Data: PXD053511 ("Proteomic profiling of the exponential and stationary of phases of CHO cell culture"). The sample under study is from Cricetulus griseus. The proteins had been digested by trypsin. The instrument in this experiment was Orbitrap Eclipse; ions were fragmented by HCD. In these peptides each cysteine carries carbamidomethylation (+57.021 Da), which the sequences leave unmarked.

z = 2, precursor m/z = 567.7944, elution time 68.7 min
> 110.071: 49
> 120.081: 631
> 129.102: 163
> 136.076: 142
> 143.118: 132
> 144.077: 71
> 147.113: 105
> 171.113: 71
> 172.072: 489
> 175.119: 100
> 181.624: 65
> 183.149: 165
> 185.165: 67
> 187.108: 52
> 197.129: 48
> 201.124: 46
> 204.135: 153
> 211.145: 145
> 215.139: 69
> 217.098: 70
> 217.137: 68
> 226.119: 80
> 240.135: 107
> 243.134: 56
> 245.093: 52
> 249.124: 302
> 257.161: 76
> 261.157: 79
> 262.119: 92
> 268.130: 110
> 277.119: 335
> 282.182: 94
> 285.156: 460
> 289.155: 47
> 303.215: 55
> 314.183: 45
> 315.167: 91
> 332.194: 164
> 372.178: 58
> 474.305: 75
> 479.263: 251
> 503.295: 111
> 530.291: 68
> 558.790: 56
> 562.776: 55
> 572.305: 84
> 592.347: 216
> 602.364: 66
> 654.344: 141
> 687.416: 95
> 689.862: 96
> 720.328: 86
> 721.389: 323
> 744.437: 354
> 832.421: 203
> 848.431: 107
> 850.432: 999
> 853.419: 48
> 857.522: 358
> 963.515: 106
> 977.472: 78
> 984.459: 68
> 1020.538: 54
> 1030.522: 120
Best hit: NGIEELFQGK, confident
Theoretical neutral mass: 1133.5717 Da
Matched intensity: 55%
Protein match: Targeting protein for Xklp2 isoform X1 (Tpx2, A0A9J7G6C5)
Taxon: Cricetulus griseus
Stretches of unproven order: none
What each peak is:
850.432: y7
120.081: imm(F)
172.072: b2
285.156: b3
721.389: y6
479.263: y4
592.347: y5
832.421: y7-H2O
332.194: y3
129.102: y1-H2O
204.135: y2
143.118: int GI-CO
268.130: b3-NH3
963.515: y8
147.113: y1
315.167: y3-NH3
257.161: a3
171.113: int GI
144.077: a2
215.139: int IE-CO
372.178: int IEE
558.790: parent-H2O 2+
243.134: int IE
1020.538: y9
187.108: y2-NH3
314.183: y3-H2O